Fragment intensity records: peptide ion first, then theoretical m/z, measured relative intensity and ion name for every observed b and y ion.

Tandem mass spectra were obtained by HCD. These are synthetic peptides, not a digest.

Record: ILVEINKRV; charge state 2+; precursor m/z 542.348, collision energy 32
227.175 [52] (b(2))
274.187 [3] (y(2))
315.208 [3] (y(5)(2+))
326.244 [6] (b(3))
379.730 [16] (y(6)(2+))
402.282 [4] (y(3))
429.264 [43] (y(7)(2+))
455.286 [5] (b(4))
483.808 [2] (b(8)(2+))
485.806 [35] (y(8)(2+))
516.325 [17] (y(4))
629.409 [33] (y(5))
758.452 [75] (y(6))
857.520 [100] (y(7))
970.604 [15] (y(8))

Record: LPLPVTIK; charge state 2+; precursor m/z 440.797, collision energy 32
147.113 [6] (y(1))
211.144 [35] (b(2))
260.197 [3] (y(2))
279.186 [7] (y(5)(2+))
324.228 [2] (b(3))
361.245 [12] (y(3))
384.255 [22] (y(7)(2+))
460.313 [3] (y(4))
557.366 [100] (y(5))
621.397 [2] (b(6))
670.450 [19] (y(6))
767.503 [18] (y(7))

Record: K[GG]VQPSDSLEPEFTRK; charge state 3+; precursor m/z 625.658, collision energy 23
342.214 [23] (b(2))
389.216 [78] (y(6)(2+))
428.712 [7] (b(7)(2+))
453.738 [10] (y(7)(2+))
470.272 [36] (b(3))
485.254 [12] (b(8)(2+))
549.775 [27] (b(9)(2+))
551.330 [3] (y(4))
553.796 [13] (y(9)(2+))
680.373 [3] (y(5))
703.352 [72] (y(12)(2+))
767.381 [50] (y(13)(2+))
769.384 [8] (b(6))
777.425 [100] (y(6))
816.915 [9] (y(14)(2+))
856.416 [20] (b(7))
906.468 [14] (y(7))
969.500 [20] (b(8))
1098.543 [32] (b(9))

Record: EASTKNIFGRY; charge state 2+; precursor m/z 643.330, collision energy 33
182.081 [23] (y(1))
201.087 [13] (b(2))
288.119 [5] (b(3))
338.182 [3] (y(2))
389.167 [2] (b(4))
395.204 [17] (y(3))
449.251 [10] (y(7)(2+))
499.775 [7] (y(8)(2+))
517.262 [4] (b(5))
542.272 [45] (y(4))
543.291 [28] (y(9)(2+))
552.793 [22] (b(10)(2+))
578.809 [11] (y(10)(2+))
631.305 [4] (b(6))
655.356 [39] (y(5))
744.389 [5] (b(7))
769.399 [100] (y(6))
897.494 [30] (y(7))
998.542 [16] (y(8))
1085.574 [23] (y(9))

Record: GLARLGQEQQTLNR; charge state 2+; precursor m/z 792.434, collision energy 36
171.113 [40] (b(2))
175.119 [77] (y(1))
242.150 [20] (b(3))
289.162 [19] (y(2))
398.251 [44] (b(4))
402.246 [22] (y(3))
413.233 [4] (b(8)(2+))
477.262 [8] (b(9)(2+))
503.294 [20] (y(4))
511.335 [13] (b(5))
541.291 [4] (b(10)(2+))
568.357 [13] (b(6))
591.815 [12] (b(11)(2+))
631.352 [19] (y(5))
671.863 [9] (y(11)(2+))
696.415 [23] (b(7))
707.381 [13] (y(12)(2+))
759.411 [47] (y(6))
825.458 [54] (b(8))
888.453 [28] (y(7))
953.516 [32] (b(9))
1016.512 [17] (y(8))
1073.533 [100] (y(9))
1081.575 [26] (b(10))
1182.623 [25] (b(11))
1186.617 [64] (y(10))
1295.707 [13] (b(12))
1409.750 [20] (b(13))

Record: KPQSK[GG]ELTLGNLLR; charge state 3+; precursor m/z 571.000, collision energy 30
175.119 [9] (y(1))
226.155 [9] (b(2))
288.203 [4] (y(2))
343.221 [3] (y(6)(2+))
354.214 [5] (b(3))
401.287 [5] (y(3))
406.717 [5] (b(6)(2+))
441.246 [5] (b(4))
463.259 [8] (b(7)(2+))
513.783 [15] (b(8)(2+))
515.330 [13] (y(4))
570.325 [11] (b(9)(2+))
572.352 [100] (y(5))
683.383 [4] (b(5))
685.436 [59] (y(6))
786.483 [48] (y(7))
791.949 [6] (y(13)(2+))
812.426 [14] (b(6))
925.510 [10] (b(7))
1026.558 [5] (b(8))
1028.610 [2] (y(9))

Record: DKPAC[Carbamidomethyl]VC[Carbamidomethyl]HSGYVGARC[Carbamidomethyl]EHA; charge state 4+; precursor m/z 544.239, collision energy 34
227.114 [4] (y(2))
244.129 [19] (b(2))
341.182 [2] (b(3))
400.677 [2] (y(7)(2+))
448.535 [3] (y(12)(3+))
450.211 [2] (y(8)(2+))
501.879 [4] (y(13)(3+))
534.901 [3] (y(14)(3+))
560.254 [9] (y(10)(2+))
572.250 [1] (b(5))
588.245 [16] (y(15)(3+))
603.770 [18] (y(11)(2+))
611.924 [20] (y(16)(3+))
638.266 [7] (b(11)(2+))
644.275 [100] (y(17)(3+))
672.288 [18] (y(5))
743.325 [6] (y(6))
752.314 [15] (y(13)(2+))
800.347 [11] (y(7))
801.849 [11] (y(14)(2+))
881.864 [14] (y(15)(2+))
899.415 [7] (y(8))
917.383 [12] (y(16)(2+))
1062.479 [2] (y(9))
1119.500 [4] (y(10))
1206.532 [3] (y(11))

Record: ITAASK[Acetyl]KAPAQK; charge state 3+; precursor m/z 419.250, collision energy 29
147.113 [25] (y(1))
215.139 [19] (b(2))
275.171 [7] (y(2))
346.208 [7] (y(3))
406.753 [9] (y(7)(2+))
443.261 [50] (y(4))
450.269 [46] (y(8)(2+))
485.788 [61] (y(9)(2+))
514.298 [30] (y(5))
521.306 [92] (y(10)(2+))
571.830 [100] (y(11)(2+))
642.393 [26] (y(6))
812.499 [7] (y(7))
899.531 [21] (y(8))
970.568 [14] (y(9))

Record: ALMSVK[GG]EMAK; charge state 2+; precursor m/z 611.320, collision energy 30
147.113 [10] (y(1))
185.128 [52] (b(2))
218.150 [8] (y(2))
316.169 [6] (b(3))
349.190 [6] (y(3))
403.201 [5] (b(4))
410.223 [5] (y(6)(2+))
453.739 [6] (y(7)(2+))
478.233 [14] (y(4))
519.260 [39] (y(8)(2+))
575.802 [5] (y(9)(2+))
720.371 [47] (y(5))
744.407 [5] (b(6))
819.439 [28] (y(6))
873.450 [1] (b(7))
906.471 [100] (y(7))
1004.490 [1] (b(8))
1037.512 [80] (y(8))
1075.527 [2] (b(9))

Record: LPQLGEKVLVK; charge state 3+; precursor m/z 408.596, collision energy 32
147.113 [100] (y(1))
211.144 [6] (b(2))
229.670 [1] (y(4)(2+))
246.181 [44] (y(2))
293.718 [2] (y(5)(2+))
339.203 [28] (b(3))
359.265 [34] (y(3))
383.727 [4] (b(7)(2+))
386.750 [7] (y(7)(2+))
443.292 [14] (y(8)(2+))
452.287 [2] (b(4))
458.334 [27] (y(4))
489.803 [5] (b(9)(2+))
507.321 [38] (y(9)(2+))
509.308 [12] (b(5))
555.848 [56] (y(10)(2+))
586.429 [11] (y(5))
638.351 [16] (b(6))
715.471 [5] (y(6))
766.446 [4] (b(7))
772.493 [44] (y(7))
885.577 [44] (y(8))
1013.635 [8] (y(9))